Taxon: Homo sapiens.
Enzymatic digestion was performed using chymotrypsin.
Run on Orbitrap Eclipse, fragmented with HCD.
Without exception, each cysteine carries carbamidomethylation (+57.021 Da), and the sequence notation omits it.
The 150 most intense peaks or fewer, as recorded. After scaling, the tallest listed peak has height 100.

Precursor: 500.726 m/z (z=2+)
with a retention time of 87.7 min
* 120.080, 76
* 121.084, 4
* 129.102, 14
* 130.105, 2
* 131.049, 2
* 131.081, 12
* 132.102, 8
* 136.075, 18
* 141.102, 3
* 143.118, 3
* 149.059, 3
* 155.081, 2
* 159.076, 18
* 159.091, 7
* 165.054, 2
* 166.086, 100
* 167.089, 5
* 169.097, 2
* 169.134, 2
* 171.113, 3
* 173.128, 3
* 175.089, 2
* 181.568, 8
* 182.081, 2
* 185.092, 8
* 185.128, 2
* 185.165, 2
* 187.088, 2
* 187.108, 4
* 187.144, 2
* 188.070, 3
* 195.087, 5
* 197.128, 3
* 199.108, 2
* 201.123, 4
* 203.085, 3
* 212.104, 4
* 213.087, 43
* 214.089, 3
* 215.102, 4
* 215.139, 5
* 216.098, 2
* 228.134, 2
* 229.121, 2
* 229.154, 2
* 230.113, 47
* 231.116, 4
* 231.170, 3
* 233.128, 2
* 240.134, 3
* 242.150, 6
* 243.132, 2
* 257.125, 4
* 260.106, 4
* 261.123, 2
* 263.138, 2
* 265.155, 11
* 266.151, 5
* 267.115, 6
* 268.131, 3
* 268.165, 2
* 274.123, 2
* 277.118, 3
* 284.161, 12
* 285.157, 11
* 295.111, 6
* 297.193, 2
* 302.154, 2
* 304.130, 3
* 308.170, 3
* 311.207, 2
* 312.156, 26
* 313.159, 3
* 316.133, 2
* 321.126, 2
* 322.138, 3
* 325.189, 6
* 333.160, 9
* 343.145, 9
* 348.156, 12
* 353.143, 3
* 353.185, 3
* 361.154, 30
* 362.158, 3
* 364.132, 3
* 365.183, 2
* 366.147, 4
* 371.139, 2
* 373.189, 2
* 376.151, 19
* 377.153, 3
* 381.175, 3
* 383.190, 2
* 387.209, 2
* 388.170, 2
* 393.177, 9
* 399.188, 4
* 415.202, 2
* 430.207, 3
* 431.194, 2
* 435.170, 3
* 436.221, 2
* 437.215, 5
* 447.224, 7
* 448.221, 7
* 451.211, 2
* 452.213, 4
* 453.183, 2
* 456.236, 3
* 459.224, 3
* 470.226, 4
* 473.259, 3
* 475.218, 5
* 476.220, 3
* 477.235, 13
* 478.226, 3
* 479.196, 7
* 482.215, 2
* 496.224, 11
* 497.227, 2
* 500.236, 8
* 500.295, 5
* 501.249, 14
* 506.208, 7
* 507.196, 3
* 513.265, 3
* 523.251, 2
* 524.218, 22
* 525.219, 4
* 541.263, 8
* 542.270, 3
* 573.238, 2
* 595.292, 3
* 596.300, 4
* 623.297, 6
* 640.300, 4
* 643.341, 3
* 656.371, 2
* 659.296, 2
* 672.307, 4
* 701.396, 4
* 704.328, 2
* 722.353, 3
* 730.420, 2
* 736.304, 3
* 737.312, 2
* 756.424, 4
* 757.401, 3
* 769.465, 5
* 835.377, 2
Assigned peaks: y1 +F at 166.09; y2 +V at 265.16; y4 +PD at 477.24; y5 +Y at 640.30; b2 +SA at 159.08; b3 +A at 230.11; b4 +M at 361.15; b5 +Y at 524.22; b7 +PD at 736.30; b8 +V at 835.38; y4-H2O at 459.22; b3-H2O at 212.10; b4-H2O at 343.15; b5-H2O at 506.21; a2 at 131.08; a4 at 333.16; a5 at 496.22; AM-CO internal at 175.09; PD-CO internal at 185.09; DV-CO internal at 187.11; AM internal at 203.09; PD internal at 213.09; DV internal at 215.10; YP-CO internal at 233.13; YP internal at 261.12; MY-CO internal at 267.12; AAM internal at 274.12; MY internal at 295.11; PDV internal at 312.16; AMY internal at 366.15; YPD internal at 376.15; YPDV internal at 475.22; imm. F at 120.08; imm. Y at 136.08; imm. F 13C at 121.08; y1 13C at 167.09; PD internal 13C at 214.09; b3 13C at 231.12; PDV internal 13C at 313.16; b4 13C at 362.16; YPD internal 13C at 377.15; YPDV internal 13C at 476.22; a5 13C at 497.23; b5 13C at 525.22; b7 13C at 737.31
Sequences that fit:
- SAAMYPDVF (99%)
Calculated monoisotopic mass: 999.4372 Da
Bonds covered: 6 of 8
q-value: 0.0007
Order not shown by the fragments: S1-A2, P6-D7